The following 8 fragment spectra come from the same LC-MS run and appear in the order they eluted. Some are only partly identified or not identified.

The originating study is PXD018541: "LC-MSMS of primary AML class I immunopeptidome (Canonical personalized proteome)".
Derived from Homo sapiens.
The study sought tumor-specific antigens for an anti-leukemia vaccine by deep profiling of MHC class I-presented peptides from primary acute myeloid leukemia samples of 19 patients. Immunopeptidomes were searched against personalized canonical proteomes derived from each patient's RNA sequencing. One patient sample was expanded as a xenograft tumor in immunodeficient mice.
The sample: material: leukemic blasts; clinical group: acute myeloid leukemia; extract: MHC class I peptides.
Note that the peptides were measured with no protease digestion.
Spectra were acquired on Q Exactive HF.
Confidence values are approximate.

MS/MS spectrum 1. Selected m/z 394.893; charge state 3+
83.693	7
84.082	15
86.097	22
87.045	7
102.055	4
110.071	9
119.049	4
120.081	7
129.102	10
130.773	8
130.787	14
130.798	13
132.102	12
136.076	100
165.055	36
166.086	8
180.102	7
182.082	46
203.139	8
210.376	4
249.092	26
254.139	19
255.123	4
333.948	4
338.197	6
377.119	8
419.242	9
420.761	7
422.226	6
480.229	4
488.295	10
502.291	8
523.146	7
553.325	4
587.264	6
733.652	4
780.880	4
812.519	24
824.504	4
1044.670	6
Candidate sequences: no reliable match

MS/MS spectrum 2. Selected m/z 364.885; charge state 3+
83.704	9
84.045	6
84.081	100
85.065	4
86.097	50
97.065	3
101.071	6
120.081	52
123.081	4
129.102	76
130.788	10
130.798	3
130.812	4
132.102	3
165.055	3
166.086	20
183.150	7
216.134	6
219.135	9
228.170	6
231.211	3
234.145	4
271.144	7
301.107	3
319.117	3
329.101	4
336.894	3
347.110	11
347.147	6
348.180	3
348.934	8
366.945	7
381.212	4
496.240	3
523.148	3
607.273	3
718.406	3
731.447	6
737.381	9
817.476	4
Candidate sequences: {"KVKIQDSKF": "99%"}
Protein: Phosphoinositide 3-kinase regulatory subunit 6 (PIK3R6, Q5UE93) | Residues: 562-570 | Organism: Homo sapiens
Assigned peaks:
83.704	9	?
84.045	6	immonium Q-NH3
84.081	100	immonium K-NH3
85.065	4	?
86.097	50	immonium L/I
97.065	3	?
101.071	6	immonium Q
120.081	52	immonium F
123.081	4	?
129.102	76	?
130.788	10	?
130.798	3	?
130.812	4	?
132.102	3	?
165.055	3	?
166.086	20	y1
183.150	7	?
216.134	6	?
219.135	9	?
228.170	6	b2
231.211	3	?
234.145	4	?
271.144	7	?
301.107	3	?
319.117	3	?
329.101	4	?
336.894	3	?
347.110	11	?
347.147	6	?
348.180	3	?
348.934	8	?
366.945	7	?
381.212	4	y3
496.240	3	y4
523.148	3	?
607.273	3	y5-NH3
718.406	3	?
731.447	6	?
737.381	9	y6
817.476	4	?

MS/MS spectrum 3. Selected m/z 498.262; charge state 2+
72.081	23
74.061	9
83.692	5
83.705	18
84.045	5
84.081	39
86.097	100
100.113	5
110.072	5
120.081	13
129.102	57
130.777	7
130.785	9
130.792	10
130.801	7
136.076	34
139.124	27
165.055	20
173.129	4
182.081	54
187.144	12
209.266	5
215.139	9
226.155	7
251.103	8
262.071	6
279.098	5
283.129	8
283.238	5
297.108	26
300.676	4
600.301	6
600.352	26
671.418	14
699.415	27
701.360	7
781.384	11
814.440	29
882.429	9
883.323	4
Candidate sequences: {"ITSRAAVDY": "99%"}
Protein: S-adenosylmethionine synthase isoform type-2 (MAT2A, P31153) | Residues: 71-79 | Organism: Homo sapiens
Assigned peaks:
72.081	23	immonium V
74.061	9	immonium T
83.692	5	?
83.705	18	?
84.045	5	?
84.081	39	?
86.097	100	immonium L/I
100.113	5	?
110.072	5	?
120.081	13	?
129.102	57	?
130.777	7	?
130.785	9	?
130.792	10	?
130.801	7	?
136.076	34	immonium Y
139.124	27	?
165.055	20	?
173.129	4	?
182.081	54	y1
187.144	12	a2
209.266	5	?
215.139	9	b2
226.155	7	?
251.103	8	?
262.071	6	?
279.098	5	y2-H2O
283.129	8	?
283.238	5	?
297.108	26	y2
300.676	4	b6++
600.301	6	?
600.352	26	b6
671.418	14	a7
699.415	27	b7
701.360	7	?
781.384	11	y7
814.440	29	b8
882.429	9	y8
883.323	4	?

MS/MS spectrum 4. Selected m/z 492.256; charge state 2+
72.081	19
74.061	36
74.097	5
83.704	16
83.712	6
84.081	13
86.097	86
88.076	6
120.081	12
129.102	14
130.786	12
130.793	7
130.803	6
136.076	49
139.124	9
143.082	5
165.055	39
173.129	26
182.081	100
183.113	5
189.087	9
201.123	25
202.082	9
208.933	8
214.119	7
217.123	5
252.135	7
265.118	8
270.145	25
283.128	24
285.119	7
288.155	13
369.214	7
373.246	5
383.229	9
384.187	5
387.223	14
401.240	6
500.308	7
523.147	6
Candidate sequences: {"ISSIVNSTY": "99%"}
Assigned peaks:
72.081	19	immonium V
74.061	36	immonium T
74.097	5	?
83.704	16	?
83.712	6	?
84.081	13	?
86.097	86	immonium L/I
88.076	6	?
120.081	12	?
129.102	14	?
130.786	12	?
130.793	7	?
130.803	6	?
136.076	49	immonium Y
139.124	9	?
143.082	5	?
165.055	39	?
173.129	26	a2
182.081	100	y1
183.113	5	b2-H2O
189.087	9	internal ST
201.123	25	b2
202.082	9	internal NS
208.933	8	?
214.119	7	internal VN
217.123	5	?
252.135	7	?
265.118	8	y2-H2O
270.145	25	b3-H2O
283.128	24	y2
285.119	7	?
288.155	13	b3
369.214	7	?
373.246	5	a4
383.229	9	b4-H2O
384.187	5	?
387.223	14	internal SSIV
401.240	6	b4
500.308	7	b5
523.147	6	?

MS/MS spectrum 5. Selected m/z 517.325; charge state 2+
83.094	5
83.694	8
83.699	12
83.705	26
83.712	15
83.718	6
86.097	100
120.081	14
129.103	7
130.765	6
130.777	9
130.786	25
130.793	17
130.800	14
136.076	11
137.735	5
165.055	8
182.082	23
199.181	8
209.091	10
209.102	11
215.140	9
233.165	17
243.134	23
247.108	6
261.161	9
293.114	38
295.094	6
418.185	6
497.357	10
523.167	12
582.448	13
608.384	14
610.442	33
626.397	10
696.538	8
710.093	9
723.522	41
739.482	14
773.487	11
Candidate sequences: unidentified

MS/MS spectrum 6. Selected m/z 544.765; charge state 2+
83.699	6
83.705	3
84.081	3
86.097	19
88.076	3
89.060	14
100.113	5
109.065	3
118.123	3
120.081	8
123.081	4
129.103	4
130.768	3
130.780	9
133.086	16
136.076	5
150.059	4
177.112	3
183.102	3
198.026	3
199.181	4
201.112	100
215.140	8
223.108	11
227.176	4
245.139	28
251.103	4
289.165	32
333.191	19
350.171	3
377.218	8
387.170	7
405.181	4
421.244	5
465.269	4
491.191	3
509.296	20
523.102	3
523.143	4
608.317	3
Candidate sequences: {"SYVMWKAGF": "90%"}
Protein: Integrin alpha-4 (ITGA4, P13612) | Residues: 996-1004 | Organism: Homo sapiens
Assigned peaks:
83.699	6	?
83.705	3	?
84.081	3	immonium K-NH3
86.097	19	?
88.076	3	?
89.060	14	?
100.113	5	?
109.065	3	?
118.123	3	?
120.081	8	immonium F
123.081	4	?
129.103	4	?
130.768	3	?
130.780	9	?
133.086	16	?
136.076	5	immonium Y
150.059	4	?
177.112	3	?
183.102	3	?
198.026	3	?
199.181	4	?
201.112	100	?
215.140	8	?
223.108	11	y2
227.176	4	?
245.139	28	?
251.103	4	b2
289.165	32	?
333.191	19	?
350.171	3	b3
377.218	8	?
387.170	7	?
405.181	4	?
421.244	5	?
465.269	4	?
491.191	3	?
509.296	20	?
523.102	3	?
523.143	4	?
608.317	3	y5

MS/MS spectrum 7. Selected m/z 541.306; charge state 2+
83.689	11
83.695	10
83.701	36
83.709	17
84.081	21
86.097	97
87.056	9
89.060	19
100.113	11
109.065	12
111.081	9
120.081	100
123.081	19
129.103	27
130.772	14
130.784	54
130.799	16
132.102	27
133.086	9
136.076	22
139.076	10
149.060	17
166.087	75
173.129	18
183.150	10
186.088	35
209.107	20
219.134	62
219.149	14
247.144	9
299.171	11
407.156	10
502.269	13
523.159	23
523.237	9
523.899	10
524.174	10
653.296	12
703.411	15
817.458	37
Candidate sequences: {"GQLKLYNVF": "90%"}
Protein: DDB1- and CUL4-associated factor 1 (DCAF1, Q9Y4B6) | Residues: 1115-1123 | Organism: Homo sapiens
Assigned peaks:
83.689	11	?
83.695	10	?
83.701	36	?
83.709	17	?
84.081	21	immonium K-NH3
86.097	97	immonium L/I
87.056	9	immonium N
89.060	19	?
100.113	11	?
109.065	12	?
111.081	9	?
120.081	100	immonium F
123.081	19	?
129.103	27	?
130.772	14	?
130.784	54	?
130.799	16	?
132.102	27	?
133.086	9	?
136.076	22	immonium Y
139.076	10	?
149.060	17	?
166.087	75	y1
173.129	18	?
183.150	10	?
186.088	35	b2
209.107	20	?
219.134	62	?
219.149	14	?
247.144	9	y2-H2O
299.171	11	b3
407.156	10	?
502.269	13	?
523.159	23	?
523.237	9	?
523.899	10	?
524.174	10	?
653.296	12	?
703.411	15	b6
817.458	37	b7

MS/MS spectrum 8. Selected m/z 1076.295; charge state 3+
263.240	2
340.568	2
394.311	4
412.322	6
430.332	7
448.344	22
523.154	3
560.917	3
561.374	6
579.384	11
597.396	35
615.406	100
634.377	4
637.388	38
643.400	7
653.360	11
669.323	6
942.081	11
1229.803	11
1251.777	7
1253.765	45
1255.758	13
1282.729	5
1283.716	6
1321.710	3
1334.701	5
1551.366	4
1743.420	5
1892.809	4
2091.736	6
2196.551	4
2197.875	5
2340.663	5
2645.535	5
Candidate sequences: not identified